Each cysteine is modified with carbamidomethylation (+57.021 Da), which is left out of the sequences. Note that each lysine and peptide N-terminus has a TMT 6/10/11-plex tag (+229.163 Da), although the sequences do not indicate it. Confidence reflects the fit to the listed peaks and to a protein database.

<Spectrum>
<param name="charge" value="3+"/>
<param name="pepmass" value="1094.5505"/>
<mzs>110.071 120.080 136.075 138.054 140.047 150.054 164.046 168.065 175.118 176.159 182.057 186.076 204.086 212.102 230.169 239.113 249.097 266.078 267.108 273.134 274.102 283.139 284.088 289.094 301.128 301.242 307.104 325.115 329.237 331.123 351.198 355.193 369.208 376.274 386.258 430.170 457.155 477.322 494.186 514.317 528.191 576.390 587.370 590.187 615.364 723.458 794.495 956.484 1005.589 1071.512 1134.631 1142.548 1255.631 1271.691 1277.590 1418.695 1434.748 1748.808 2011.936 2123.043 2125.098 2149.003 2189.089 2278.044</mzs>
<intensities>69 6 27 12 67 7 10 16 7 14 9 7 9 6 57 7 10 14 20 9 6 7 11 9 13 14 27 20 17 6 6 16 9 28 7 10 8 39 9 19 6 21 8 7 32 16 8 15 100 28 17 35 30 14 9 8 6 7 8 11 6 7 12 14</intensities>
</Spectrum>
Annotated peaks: 376.274 [y1 +K], 477.322 [y2 +T], 576.390 [y3 +V], 723.458 [y4 +F], 794.495 [y5 +A], 1005.589 [y7 +PN], 1134.631 [y8 +E], 1271.691 [y9 +H], 1434.748 [y10 +Y], 329.237 [b1 +V], 386.258 [b2 +G], 514.317 [b3 +Q], 615.364 [b4 +T], 956.484 [b7 +PED], 1071.512 [b8 +D], 1142.548 [b9 +A], 1255.631 [b10 +I], 1418.695 [b11 +Y], 1748.808 [b15], 2123.043 [y17-NH3], 301.242 [a1], 587.370 [a4], 212.102 [int(PN)], 239.113 [int(HE-CO)], 249.097 [int(HE-H2O)], 267.108 [int(HE)], 273.134 [int(YH-CO)], 274.102 [int(TGD)], 283.139 [int(PNA)], 301.128 [int(YH)], 331.123 [int(GTGD)], 430.170 [int(YHE)], 457.155 [int(PEDD)], 528.191 [int(PEDDA)], 110.071 [immonium H], 120.080 [immonium F], 136.075 [immonium Y], 230.169 [tag ion]
Interpretation: VGQTPEDDAIYGTGDVYHEPNAFVTK
Est. probability: 0.99
Elemental formula: C141[13C]8H223N33[15N]2O48 | Precursor mass error: +0.1 ppm | Share of listed intensity explained: 68% | Bond coverage: 19 of 25 | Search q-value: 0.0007 | From protein: Phosphoinositide phospholipase C (NEMVEDRAFT_v1g124290, A7SMY6) | Species: Nematostella vectensis | Precursor neutral mass: 3280.630 Da

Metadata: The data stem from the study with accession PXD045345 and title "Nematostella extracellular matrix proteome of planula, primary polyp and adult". The sample comes from Nematostella vectensis. Recorded for this sample: material: decellularized mesoglea (extracellular matrix). The protease here was trypsin. The mass spectrometer was Q Exactive.